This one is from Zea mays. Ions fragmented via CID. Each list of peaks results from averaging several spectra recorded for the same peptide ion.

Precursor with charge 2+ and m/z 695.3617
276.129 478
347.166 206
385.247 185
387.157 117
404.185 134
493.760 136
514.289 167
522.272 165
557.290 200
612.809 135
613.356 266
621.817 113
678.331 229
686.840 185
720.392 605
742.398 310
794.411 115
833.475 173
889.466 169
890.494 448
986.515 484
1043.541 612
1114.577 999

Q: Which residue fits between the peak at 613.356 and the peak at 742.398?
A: The spacing comes out at 129.042. That corresponds to glutamate (E), residue mass 129.043.

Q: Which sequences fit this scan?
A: FQAGPFEVEPIR
How sure: 99%

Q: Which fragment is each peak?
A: b2 = 276.129 | b3 = 347.166 | y3 = 385.247 | b4-NH3 = 387.157 | b4 = 404.185 | y8^2 = 493.760 | y4 = 514.289 | y9^2 = 522.272 | y11-H2O^2 = 612.809 | y5 = 613.356 | y11^2 = 621.817 | precursor-NH3^2 = 686.840 | y6 = 742.398 | y7 = 889.466 | y8 = 986.515 | y9 = 1043.541 | y10 = 1114.577